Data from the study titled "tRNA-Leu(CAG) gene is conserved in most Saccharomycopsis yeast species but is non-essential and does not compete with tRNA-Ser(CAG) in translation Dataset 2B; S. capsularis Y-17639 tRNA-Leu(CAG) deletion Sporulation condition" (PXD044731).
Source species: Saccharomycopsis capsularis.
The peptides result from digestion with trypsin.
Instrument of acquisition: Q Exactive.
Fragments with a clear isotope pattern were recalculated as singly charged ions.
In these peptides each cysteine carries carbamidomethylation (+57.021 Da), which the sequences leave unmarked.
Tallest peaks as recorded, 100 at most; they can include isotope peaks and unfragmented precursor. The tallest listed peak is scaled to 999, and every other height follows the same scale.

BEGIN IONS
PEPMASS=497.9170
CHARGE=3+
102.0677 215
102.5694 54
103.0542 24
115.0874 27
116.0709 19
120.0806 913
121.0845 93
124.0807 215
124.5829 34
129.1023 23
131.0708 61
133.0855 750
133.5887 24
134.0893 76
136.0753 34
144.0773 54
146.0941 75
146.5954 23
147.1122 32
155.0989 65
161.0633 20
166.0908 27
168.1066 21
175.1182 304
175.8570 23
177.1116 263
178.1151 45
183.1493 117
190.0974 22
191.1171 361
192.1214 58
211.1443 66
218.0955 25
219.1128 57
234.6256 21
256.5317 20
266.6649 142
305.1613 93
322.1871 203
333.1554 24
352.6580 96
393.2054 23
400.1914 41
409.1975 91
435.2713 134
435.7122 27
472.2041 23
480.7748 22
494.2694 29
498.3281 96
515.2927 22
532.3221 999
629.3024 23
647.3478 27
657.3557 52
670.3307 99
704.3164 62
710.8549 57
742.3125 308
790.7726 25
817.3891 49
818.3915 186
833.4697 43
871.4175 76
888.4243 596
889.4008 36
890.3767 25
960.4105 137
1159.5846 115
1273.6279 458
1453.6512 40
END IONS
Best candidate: AFNMFVLDPIFR + a sodium ion in place of a proton (+21.982 Da) (site open)
Estimated confidence: 90%
Source protein: Elongation factor 2 (DASC09_040460, A0AAV5QQ82); Location: 272-283; Observed mass: 1490.729 Da
Fragment ions: 532.32: y4, 120.08: Imm-F, 1273.63: y10, 191.12: a2, 175.12: y1, 322.19: y2, 266.66: y4++, 960.41: b8, 435.27: y3, 183.15: internal PI-CO, 1159.58: y9, 121.08: Imm-F isotope, 305.16: a3, 211.14: internal PI, 192.12: a2 isotope, 219.11: b2, 710.85: y11++, 333.16: b3, 515.29: y4-NH3